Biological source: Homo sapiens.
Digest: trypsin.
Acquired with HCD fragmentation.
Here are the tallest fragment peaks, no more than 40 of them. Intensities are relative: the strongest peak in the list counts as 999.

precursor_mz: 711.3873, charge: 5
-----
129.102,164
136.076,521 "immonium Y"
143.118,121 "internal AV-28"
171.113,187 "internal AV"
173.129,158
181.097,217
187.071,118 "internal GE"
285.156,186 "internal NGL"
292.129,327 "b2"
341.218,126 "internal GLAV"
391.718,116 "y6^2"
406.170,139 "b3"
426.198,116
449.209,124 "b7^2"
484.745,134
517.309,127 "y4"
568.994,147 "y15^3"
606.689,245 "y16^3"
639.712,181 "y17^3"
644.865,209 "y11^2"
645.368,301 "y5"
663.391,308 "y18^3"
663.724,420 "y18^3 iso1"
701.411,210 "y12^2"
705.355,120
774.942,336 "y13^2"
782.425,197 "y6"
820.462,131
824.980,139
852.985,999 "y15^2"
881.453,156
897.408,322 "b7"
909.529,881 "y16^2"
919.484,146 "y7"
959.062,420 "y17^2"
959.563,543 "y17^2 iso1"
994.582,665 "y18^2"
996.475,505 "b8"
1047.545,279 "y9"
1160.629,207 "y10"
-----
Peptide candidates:
- YQNYKEAVVGENGLAVIGVFLKLGAHHQTLQR [very strong, 99%]
Modifications: none | Calculated mass: 3551.9001 Da | Precursor error: -0.0 ppm | Protein match: Carbonic anhydrase 5A, mitochondrial (CA5A, P35218) | Precursor neutral mass: 3551.900 Da